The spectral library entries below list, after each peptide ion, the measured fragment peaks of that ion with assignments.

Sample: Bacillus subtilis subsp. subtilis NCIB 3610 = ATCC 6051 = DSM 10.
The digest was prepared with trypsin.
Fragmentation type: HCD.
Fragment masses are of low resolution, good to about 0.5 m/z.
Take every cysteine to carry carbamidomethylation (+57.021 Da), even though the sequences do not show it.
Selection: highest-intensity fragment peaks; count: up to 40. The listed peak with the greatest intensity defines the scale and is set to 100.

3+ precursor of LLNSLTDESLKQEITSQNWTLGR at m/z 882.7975
202.1   19
215.2   21
227.1   77 b2
228.0   34
232.2   55 y2
243.1   17
269.2   20
297.2   28
315.2   40
341.2   31 b3
345.2   26 y3
346.2   17
383.2   19
410.1   30 b4-H2O
411.1   17
428.2   28 b4 or y4-H2O
446.2   54 y4
447.3   18 y4 13C
513.2   16
528.2   19
546.1   16
632.3   35 y5
633.2   18 y5 13C
746.3   53 y6
747.3   28 y6 13C
781.1   36 y13²⁺
874.3   34 y7
875.4   18 y7 13C
961.5   66 y8
962.4   32 y8 13C
1003.6   17
1045.5   45
1053.9   96 y18²⁺
1062.4   100 y9
1063.5   68 y9 13C
1064.6   21
1110.2   19 y19²⁺
1154.2   51
1175.5   32 y10
1176.6   32
Probability correct: 0.99

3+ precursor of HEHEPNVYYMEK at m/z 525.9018
204.1   19 y3²⁺
212.1   31
248.1   17
249.1   21 b2-H2O
258.2   28 y2-H2O or b4-H2O²⁺
267.2   81 b4²⁺ or b2
276.1   25 y2
295.1   13
299.2   17
315.8   55 b5²⁺
327.1   17
350.2   32
358.7   31
364.1   17 b6-NH3²⁺ or b6-H2O²⁺
372.9   100 b6²⁺
386.1   58 b3-H2O
399.6   30
404.1   20 b3
407.2   36 y3
408.4   42
413.4   14
422.3   40 b7²⁺
424.1   49
481.0   23
503.9   22 b8²⁺
508.3   21
517.3   13
520.2   38 prec-H2O³⁺
522.4   21 y8²⁺
533.1   60 b4
570.2   41 y4
571.3   16 y4 13C
733.2   58 y5
734.3   38
735.3   16
744.2   24 b6
832.3   16 y6
843.3   14 b7
847.3   14
946.4   16 y7
Probability correct: 0.99

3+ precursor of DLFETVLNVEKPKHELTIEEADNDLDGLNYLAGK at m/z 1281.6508
201.1   70 a2
204.2   55 y2
229.1   70 b2
275.2   91 y3
277.1   49
331.0   20
360.1   27
376.2   68 b3
378.2   27
388.2   64 y4
459.2   19
505.1   44 b4
551.2   44 y5
558.2   21
588.2   84 b5-H2O
589.3   21 b5-H2O 13C
606.0   77 b5
659.1   18
665.2   53 y6
687.2   100 b6-H2O
688.2   48 b6-H2O 13C
705.3   50 b6
818.3   36 b7
819.3   24 b7 13C
835.3   98 y8
836.4   49 y8 13C
932.4   26
947.3   51 b16²⁺
950.4   29 y9
988.9   25 b17-H2O²⁺ or b17-NH3²⁺
997.3   22 b17²⁺
1031.5   41 b9
1032.5   23
1045.4   33
1054.4   63 b18²⁺
1063.6   44 y10
1064.8   19 y10 13C
1119.1   72 b19²⁺
1178.6   17 y11
1183.4   52 b20²⁺
Probability correct: 0.99

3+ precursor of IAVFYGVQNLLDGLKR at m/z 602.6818
219.1   30
221.1   8
239.2   15
247.1   17
283.1   21
284.2   28 b3
285.1   9
303.1   10 y2
311.2   16
318.2   12
368.1   12
439.2   12
467.2   11
473.2   40 y4
474.1   10 y4 13C
519.7   8 y9-H2O²⁺
520.3   9
529.0   21 y9²⁺
578.2   11 y10²⁺
585.3   11
588.2   29 y5
594.0   10
607.0   56 y11²⁺
676.3   10
680.0   9
688.5   100 y12²⁺
701.3   36 y6
702.3   11 y6 13C
711.8   12
761.8   48 y13²⁺
762.5   41
811.6   58 y14²⁺
814.4   13 y7
818.9   10
847.3   37 y15²⁺
928.5   35 y8
929.5   10 y8 13C
1039.5   8 y9-NH3
1056.5   25 y9
1057.8   15
Probability correct: 0.99